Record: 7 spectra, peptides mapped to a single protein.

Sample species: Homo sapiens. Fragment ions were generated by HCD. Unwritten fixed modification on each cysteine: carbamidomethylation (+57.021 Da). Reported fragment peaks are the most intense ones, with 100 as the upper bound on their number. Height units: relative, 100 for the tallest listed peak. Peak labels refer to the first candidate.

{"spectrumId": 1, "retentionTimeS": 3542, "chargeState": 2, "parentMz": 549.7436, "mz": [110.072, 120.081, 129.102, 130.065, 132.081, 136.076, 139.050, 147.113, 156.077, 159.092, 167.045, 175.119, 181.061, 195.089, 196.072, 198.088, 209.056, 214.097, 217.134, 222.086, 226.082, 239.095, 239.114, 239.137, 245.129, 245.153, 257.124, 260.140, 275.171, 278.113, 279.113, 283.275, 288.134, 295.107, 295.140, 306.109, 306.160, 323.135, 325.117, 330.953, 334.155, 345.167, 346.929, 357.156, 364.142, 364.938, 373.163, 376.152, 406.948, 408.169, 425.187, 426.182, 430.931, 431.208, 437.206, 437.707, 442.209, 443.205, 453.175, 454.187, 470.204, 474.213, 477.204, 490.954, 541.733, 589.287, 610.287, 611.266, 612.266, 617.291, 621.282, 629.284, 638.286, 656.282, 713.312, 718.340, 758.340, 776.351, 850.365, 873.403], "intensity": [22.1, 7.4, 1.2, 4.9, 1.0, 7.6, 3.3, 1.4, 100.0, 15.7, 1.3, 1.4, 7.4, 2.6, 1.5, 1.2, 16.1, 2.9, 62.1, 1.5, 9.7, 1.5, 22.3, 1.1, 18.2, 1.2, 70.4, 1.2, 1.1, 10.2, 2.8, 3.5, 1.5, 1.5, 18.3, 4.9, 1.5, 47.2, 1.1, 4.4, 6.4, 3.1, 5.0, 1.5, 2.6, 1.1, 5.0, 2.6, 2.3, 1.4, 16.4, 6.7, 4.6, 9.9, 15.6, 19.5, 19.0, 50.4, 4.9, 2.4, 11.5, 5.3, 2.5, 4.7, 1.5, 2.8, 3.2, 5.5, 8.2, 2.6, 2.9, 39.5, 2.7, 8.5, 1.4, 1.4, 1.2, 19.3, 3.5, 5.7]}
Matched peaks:
110.072  H immonium
120.081  F immonium
156.077  y_1
159.092  W immonium
198.088  a_2
209.056  b_2-NH3
217.134  int(PF-CO)
226.082  b_2
239.114  y_2-H2O
245.129  int(PF)
257.124  y_2
260.140  int(WT-CO)
288.134  int(WT)
295.140  a_3
306.109  b_3-NH3
306.160  int(FW-CO)
323.135  b_3
334.155  int(FW)
373.163  int(WW)
431.208  int(PFW)
437.206  y_6^2
442.209  a_4
443.205  y_3
453.175  b_4-NH3
470.204  b_4
474.213  int(WWT)
611.266  y_4-H2O
617.291  int(PFWW)
621.282  int(FWWT)
629.284  y_4
656.282  b_5
758.340  y_5-H2O
776.351  y_5
873.403  y_6
Proposed peptide: (-17.03)-QNPFWWTH [firm, 99%]

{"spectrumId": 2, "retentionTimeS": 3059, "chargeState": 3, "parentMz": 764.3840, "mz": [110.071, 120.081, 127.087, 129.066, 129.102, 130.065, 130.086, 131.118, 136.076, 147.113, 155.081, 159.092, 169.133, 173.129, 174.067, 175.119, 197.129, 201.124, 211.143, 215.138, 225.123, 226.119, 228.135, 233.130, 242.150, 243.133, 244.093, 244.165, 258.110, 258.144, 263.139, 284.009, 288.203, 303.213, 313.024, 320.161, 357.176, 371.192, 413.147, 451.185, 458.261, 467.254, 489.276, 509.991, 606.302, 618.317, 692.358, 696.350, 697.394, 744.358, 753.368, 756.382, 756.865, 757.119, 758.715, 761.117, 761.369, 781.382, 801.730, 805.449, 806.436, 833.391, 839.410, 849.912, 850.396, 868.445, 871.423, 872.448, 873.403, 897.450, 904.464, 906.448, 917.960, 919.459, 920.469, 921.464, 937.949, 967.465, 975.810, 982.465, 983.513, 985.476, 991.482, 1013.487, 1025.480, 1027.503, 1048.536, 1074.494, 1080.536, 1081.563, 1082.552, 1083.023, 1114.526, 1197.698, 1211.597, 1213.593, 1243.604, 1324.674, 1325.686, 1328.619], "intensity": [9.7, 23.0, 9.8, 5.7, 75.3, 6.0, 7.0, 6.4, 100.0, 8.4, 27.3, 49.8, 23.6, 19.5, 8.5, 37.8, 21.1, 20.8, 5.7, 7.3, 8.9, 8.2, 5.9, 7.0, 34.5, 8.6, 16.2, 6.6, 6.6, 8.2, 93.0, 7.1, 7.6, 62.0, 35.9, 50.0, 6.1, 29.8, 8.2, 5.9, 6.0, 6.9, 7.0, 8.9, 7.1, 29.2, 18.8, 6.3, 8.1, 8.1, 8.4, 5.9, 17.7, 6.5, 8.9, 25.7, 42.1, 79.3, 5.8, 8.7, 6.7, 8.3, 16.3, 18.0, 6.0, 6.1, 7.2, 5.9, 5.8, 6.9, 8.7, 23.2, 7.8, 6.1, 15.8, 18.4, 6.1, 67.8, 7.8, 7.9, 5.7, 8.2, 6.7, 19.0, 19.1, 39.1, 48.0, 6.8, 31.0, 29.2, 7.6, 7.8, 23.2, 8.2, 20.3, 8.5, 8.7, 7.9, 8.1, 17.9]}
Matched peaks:
136.076  Y immonium
159.092  W immonium
175.119  y_1
303.213  y_2
357.176  int(LDQ)
458.261  b_4
489.276  y_4
606.302  b_10^2
618.317  y_5
692.358  b_6
758.715  parent-NH3^3
781.382  y_6
805.449  b_7
873.403  y_13-NH3^2
920.469  b_8
967.465  y_7
1025.480  y_16^2
1048.536  b_9
1080.536  y_8
1211.597  b_10
1243.604  y_9
1324.674  b_11
1325.686  b_11 13C
Proposed peptide: KITDAYLDQYLWYEADKR [firm, 99%]

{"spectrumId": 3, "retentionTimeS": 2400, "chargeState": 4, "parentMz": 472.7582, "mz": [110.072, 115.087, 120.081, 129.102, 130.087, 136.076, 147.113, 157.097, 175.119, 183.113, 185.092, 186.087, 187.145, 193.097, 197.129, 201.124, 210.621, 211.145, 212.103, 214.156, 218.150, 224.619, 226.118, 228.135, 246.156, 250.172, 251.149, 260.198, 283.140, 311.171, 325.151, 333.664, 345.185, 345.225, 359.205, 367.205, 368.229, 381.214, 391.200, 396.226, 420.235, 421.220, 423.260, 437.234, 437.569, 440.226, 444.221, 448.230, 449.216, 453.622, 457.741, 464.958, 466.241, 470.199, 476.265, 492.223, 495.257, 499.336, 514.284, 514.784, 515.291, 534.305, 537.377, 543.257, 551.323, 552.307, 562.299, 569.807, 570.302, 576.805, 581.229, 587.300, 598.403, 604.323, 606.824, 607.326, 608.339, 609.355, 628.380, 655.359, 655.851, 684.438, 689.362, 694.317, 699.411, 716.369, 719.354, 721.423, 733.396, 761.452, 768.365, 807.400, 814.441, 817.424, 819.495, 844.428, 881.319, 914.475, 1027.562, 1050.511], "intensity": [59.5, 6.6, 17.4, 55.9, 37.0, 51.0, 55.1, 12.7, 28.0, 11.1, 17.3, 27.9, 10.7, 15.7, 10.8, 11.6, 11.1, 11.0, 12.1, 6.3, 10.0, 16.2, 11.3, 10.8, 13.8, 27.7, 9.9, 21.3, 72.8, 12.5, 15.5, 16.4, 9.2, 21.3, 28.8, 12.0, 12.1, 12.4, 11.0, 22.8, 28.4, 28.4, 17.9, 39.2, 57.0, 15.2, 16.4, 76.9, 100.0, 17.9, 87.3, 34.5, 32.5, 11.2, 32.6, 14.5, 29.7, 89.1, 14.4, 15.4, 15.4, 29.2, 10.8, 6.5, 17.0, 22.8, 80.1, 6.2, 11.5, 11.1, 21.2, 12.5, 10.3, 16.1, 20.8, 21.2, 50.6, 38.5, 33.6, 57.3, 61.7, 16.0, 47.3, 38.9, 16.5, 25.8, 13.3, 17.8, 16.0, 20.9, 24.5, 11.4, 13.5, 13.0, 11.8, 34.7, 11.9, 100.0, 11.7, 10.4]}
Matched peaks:
110.072  H immonium
129.102  y_1-H2O
130.087  y_1-NH3
136.076  Y immonium
147.113  y_1
183.113  int(TV-H2O)
186.087  int(GQ)
201.124  int(TV)
211.145  int(LP)
212.103  b_2-H2O
224.619  b_4-H2O^2
226.118  int(PQ)
251.149  int(HL)
260.198  y_2
283.140  int(PGQ)
311.171  b_3-H2O
345.185  y_5^2
367.205  b_7^2
396.226  int(LPGQ)
423.260  y_3
437.234  y_11^3
437.569  y_11^3 13C
448.230  b_4-H2O
449.216  b_4-NH3
457.741  y_7^2
466.241  b_4
476.265  int(LPQH)
492.223  int(PQHE)
514.284  y_8^2
514.784  y_8^2 13C
543.257  int(HEYL)
552.307  y_4
562.299  b_5-NH3
569.807  y_9-NH3^2
606.824  y_10^2
607.326  y_10^2 13C
655.359  y_11^2
689.362  y_5
716.369  b_7-NH3
733.396  b_7
768.365  int(PQHEYL)
817.424  y_6
844.428  b_8-NH3
914.475  y_7
1027.562  y_8
Proposed peptide: QTVHLPGQLPQHEYLK [firm, 99%]

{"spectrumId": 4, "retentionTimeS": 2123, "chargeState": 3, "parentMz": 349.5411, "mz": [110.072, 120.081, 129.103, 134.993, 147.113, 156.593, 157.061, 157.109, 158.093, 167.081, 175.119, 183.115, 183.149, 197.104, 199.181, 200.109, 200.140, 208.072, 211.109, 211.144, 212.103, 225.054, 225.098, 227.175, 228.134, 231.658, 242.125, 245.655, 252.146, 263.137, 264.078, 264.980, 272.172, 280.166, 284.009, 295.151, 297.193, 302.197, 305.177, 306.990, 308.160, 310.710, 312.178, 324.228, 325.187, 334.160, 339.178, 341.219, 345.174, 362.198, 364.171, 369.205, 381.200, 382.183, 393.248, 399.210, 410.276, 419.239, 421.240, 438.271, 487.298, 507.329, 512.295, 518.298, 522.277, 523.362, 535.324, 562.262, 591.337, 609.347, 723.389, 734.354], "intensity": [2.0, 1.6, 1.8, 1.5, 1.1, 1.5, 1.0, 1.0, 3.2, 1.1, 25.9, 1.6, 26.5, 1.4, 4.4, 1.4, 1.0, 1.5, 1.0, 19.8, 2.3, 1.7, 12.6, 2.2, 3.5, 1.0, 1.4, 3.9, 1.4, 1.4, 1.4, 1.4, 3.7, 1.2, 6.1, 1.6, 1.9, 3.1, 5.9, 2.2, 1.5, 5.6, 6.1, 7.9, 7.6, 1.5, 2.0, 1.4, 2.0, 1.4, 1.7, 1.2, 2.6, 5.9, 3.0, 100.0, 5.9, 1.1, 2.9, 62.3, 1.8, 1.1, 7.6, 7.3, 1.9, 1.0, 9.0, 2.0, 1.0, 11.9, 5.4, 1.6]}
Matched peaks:
110.072  H immonium
156.593  y_2^2
157.109  y_1-H2O
158.093  y_1-NH3
175.119  y_1
183.149  a_2
197.104  int(SH-CO)
199.181  int(LI-CO)
200.109  y_3^2
200.140  int(IN-CO)
211.144  b_2
212.103  int(NP)
225.098  int(SH)
227.175  int(LI)
228.134  int(IN)
295.151  y_2-NH3
305.177  y_5^2
312.178  y_2
324.228  b_3
325.187  int(INP)
341.219  int(LIN)
362.198  y_6^2
381.200  y_3-H2O
382.183  y_3-NH3
399.210  y_3
410.276  a_4
421.240  b_4-NH3
438.271  b_4
507.329  a_5
512.295  y_4
518.298  b_5-NH3
535.324  b_5
591.337  y_5-H2O
609.347  y_5
723.389  y_6
Proposed peptide: PLINPISHR [firm, 99%]

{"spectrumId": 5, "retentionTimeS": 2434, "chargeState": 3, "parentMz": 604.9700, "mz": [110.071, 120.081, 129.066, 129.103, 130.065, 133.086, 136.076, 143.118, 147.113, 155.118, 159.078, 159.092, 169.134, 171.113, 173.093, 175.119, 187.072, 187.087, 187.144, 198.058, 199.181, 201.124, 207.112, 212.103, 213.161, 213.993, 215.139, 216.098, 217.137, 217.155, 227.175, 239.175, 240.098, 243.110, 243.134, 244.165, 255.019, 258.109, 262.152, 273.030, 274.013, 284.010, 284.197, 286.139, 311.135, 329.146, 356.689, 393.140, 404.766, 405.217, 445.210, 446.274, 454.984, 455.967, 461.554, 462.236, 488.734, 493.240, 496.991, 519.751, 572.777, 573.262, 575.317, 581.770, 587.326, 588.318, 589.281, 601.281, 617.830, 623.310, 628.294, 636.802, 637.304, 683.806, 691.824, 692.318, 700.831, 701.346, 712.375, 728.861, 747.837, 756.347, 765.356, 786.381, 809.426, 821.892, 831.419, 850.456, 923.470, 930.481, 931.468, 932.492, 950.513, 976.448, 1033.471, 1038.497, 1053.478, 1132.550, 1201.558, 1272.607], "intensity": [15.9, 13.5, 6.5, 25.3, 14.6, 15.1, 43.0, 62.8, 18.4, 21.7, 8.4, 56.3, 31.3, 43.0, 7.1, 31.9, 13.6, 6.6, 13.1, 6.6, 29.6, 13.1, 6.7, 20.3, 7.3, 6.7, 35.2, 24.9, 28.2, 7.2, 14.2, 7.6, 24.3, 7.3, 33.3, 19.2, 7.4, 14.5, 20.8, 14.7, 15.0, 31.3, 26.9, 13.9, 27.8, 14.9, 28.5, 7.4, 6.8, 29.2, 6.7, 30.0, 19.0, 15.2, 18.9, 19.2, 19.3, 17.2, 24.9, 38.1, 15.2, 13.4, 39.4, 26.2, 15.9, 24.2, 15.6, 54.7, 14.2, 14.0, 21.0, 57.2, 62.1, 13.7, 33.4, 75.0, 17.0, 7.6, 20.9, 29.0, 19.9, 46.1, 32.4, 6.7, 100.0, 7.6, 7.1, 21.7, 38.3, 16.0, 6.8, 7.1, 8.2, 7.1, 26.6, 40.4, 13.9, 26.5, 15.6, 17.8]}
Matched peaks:
110.071  H immonium
136.076  Y immonium
143.118  a_2
171.113  b_2
175.119  y_1
199.181  int(LI-CO)
201.124  int(LS)
212.103  int(NP)
215.139  int(IE-CO)
227.175  int(LI)
240.098  int(EQ-H2O)
243.134  int(IE)
258.109  int(EQ)
262.152  y_2
284.197  b_3
311.135  int(EQA-H2O)
329.146  int(EQA)
356.689  y_6^2
393.140  int(YDN)
405.217  y_7^2
446.274  y_4
462.236  y_8^2
519.751  y_9^2
575.317  y_5
601.281  y_10^2
628.294  y_11-NH3^2
636.802  y_11^2
637.304  y_11^2 13C
691.824  y_12-H2O^2
692.318  y_12-NH3^2
700.831  y_12^2
712.375  y_6
756.347  y_13-H2O^2
765.356  y_13^2
809.426  y_7
821.892  y_14^2
923.470  y_8
1038.497  y_9
1201.558  y_10
1272.607  y_11
Proposed peptide: GLIEQAYDNPHEALSR [firm, 99%]

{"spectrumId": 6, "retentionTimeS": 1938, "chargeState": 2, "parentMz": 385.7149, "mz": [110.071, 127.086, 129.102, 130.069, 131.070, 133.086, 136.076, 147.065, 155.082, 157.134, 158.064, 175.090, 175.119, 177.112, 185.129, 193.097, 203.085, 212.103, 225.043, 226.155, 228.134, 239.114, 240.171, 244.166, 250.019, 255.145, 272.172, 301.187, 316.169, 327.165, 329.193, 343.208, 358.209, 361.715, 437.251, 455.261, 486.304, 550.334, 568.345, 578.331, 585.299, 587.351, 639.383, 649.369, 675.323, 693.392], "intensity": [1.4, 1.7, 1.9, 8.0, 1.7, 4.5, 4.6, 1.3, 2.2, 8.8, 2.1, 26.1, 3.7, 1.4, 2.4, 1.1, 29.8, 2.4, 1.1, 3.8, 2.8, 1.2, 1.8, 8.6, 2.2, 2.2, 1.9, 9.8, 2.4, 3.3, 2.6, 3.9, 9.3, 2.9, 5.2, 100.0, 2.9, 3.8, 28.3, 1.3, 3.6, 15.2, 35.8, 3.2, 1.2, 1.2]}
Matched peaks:
127.086  int(PG-CO)
129.102  y_1-H2O
155.082  int(PG)
157.134  int(AI-CO)
175.090  a_2
185.129  int(AI)
203.085  b_2
212.103  int(PGG)
226.155  y_2-H2O
228.134  y_5^2
244.166  y_2
301.187  y_3
316.169  b_3
358.209  y_4
455.261  y_5
568.345  y_6
639.383  y_7
Proposed peptide: MAIPGGPK [firm, 99%]

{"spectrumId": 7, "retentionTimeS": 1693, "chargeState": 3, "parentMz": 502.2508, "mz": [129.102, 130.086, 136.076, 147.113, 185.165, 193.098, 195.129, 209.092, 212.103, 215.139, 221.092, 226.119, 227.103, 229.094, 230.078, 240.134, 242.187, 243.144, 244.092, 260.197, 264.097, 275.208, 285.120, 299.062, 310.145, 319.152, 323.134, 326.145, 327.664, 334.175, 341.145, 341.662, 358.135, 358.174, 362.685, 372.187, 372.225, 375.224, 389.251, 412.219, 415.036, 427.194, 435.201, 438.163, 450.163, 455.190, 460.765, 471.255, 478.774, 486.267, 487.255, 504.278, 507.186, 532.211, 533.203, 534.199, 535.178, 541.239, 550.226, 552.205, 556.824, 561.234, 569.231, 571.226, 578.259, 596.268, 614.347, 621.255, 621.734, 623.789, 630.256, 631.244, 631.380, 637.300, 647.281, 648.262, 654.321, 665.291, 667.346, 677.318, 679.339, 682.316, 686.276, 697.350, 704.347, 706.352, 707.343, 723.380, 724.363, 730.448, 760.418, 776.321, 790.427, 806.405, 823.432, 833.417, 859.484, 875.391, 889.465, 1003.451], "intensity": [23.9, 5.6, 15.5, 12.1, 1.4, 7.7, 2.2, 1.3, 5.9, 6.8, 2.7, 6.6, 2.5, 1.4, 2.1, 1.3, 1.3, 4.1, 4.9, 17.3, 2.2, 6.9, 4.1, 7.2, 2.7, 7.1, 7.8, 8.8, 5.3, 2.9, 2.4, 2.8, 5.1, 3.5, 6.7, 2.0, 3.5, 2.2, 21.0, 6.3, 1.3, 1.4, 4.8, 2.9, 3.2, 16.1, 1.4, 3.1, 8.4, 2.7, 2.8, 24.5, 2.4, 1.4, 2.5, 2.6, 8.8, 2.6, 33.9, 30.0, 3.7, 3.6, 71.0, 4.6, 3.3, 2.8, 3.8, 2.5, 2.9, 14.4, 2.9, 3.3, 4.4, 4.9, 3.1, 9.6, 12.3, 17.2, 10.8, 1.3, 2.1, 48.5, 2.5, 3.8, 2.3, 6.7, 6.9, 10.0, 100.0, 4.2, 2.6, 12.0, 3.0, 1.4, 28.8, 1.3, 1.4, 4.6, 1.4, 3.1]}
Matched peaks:
129.102  y_1-H2O
130.086  y_1-NH3
136.076  Y immonium
147.113  y_1
193.098  int(GY-CO)
195.129  y_3^2
212.103  b_2
221.092  int(GY)
229.094  int(NN)
230.078  int(N(+0.98)N)
243.144  int(NK)
244.092  int(NE)
275.208  y_2
326.145  b_3
334.175  y_5^2
358.135  int(NNE)
358.174  int(N(+0.98)NK)
362.685  y_6^2
372.225  y_3-NH3
389.251  y_3
412.219  y_7^2
427.194  a_4
438.163  b_4-NH3
450.163  int(GYN(+0.98)N)
455.190  b_4
486.267  y_4-H2O
487.255  y_4-NH3
504.278  y_4
541.239  a_5
552.205  b_5-NH3
569.231  b_5
654.321  a_6
665.291  b_6-NH3
667.346  y_5
682.316  b_6
704.347  y_12^2
707.343  y_6-NH3
724.363  y_6
806.405  y_7-NH3
823.432  y_7
Proposed peptide: PNNENIVGYN(+0.98)NKK [firm, 98%]

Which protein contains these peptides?
Pre-mRNA-processing-splicing factor 8 (PRPF8, Q6P2Q9).